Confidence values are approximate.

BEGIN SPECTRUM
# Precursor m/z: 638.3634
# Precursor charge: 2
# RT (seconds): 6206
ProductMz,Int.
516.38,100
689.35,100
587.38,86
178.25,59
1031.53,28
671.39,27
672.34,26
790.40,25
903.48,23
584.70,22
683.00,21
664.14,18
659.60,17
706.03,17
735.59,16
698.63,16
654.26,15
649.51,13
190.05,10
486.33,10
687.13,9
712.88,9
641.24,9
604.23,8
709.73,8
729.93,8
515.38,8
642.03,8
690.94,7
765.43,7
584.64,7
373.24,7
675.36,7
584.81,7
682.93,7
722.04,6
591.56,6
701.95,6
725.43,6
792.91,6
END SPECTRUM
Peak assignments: 373.24 y3 +QLL, 486.33 y4 +L, 587.38 y5 +T, 689.35 b6, 790.40 b7 +T, 903.48 b8 +L, 1031.53 b9 +Q
Possible sequences:
  VYPTDLTLQLL (90%)
PTMs: none
Mass error: +0.0 ppm
Matched intensity: 35%
From protein: SH3 domain and tetratricopeptide repeat-containing protein 1 (SH3TC1, Q8TE82)
Residues: 79-89
Species: Homo sapiens
Observed mass: 1274.712 Da
Order taken from the database: V1-L6

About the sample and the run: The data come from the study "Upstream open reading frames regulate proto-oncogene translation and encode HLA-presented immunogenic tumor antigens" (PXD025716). This one is from Homo sapiens. Sample details: material: CD34-enriched hematopoietic progenitor cells from mobilized blood; clinical group: benign (no hematological malignancy); extract: HLA class I peptides (W6/32 immunoaffinity); method: nano-LC-MS/MS, Orbitrap Fusion Lumos, CID, positive. These peptides were analyzed without prior protease digestion. Acquired with CID fragmentation.